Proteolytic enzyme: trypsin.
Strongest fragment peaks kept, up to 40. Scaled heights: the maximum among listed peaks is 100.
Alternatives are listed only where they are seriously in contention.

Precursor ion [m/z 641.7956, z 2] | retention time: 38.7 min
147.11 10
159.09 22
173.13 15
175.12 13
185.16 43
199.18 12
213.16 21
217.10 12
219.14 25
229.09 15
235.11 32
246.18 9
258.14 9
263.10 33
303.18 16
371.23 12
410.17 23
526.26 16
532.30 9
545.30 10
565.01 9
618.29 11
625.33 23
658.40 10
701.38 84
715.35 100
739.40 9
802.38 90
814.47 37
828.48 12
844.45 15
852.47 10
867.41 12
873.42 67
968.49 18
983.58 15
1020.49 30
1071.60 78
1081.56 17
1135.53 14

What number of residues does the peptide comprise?
Peptide length = 10 residues.

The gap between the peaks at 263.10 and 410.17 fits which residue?
Delta = 147.07; match: phenylalanine (F) (residue mass 147.07).

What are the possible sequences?
FDFASPWEQR (99%)

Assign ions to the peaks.
159.09 is immonium W; 175.12 is y1; 235.11 is a2; 263.10 is b2; 303.18 is y2; 410.17 is b3; 618.29 is y4; 715.35 is y5; 802.38 is y6; 873.42 is y7; 1020.49 is y8; 1135.53 is y9

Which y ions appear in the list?
y1, y2, y4, y5, y6, y7, y8 and y9.

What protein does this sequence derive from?
NADH dehydrogenase [ubiquinone] iron-sulfur protein 3 (NAD9, Q95748), residues 178 to 187 (other genes whose proteins hold it: 2).

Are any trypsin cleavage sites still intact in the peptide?
None were missed.